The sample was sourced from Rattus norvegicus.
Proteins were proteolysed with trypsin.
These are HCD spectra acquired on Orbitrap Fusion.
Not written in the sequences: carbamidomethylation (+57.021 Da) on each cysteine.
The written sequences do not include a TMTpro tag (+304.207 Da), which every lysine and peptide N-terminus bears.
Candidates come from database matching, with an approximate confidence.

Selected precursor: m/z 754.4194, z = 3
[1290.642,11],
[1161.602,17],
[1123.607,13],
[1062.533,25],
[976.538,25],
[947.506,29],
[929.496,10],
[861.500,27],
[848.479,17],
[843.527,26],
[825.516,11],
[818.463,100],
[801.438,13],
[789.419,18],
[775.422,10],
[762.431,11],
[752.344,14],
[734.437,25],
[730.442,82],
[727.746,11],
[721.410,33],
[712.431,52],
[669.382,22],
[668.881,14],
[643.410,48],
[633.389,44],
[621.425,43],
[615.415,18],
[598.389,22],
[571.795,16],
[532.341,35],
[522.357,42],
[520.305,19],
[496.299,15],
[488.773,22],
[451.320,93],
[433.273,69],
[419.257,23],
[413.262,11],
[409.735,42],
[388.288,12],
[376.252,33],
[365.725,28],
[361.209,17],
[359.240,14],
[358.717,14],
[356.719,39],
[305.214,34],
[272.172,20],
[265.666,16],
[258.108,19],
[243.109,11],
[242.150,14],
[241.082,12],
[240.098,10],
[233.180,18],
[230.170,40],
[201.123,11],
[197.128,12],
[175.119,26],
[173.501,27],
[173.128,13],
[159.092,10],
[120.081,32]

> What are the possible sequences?
NLTTNQFLM[+15.9949]QEVAK, 0.99

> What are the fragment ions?
imm(F) (120.081), intact tag (305.214), b1 (419.257), y1 (451.320), y2 (522.357), b2 (532.341), y3 (621.425), b3 (633.389), b4 (734.437), b5 (848.479), y5-NH3 (861.500), b6 (976.538), b7 (1123.607)

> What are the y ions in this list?
y1, y2 and y3.

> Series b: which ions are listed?
b1, b2, b3, b4, b5, b6 and b7.

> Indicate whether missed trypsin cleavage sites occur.
No missed sites.

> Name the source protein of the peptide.
Family with sequence similarity 120 member C (Fam120c, A0A8I6A052), residues 420 to 433.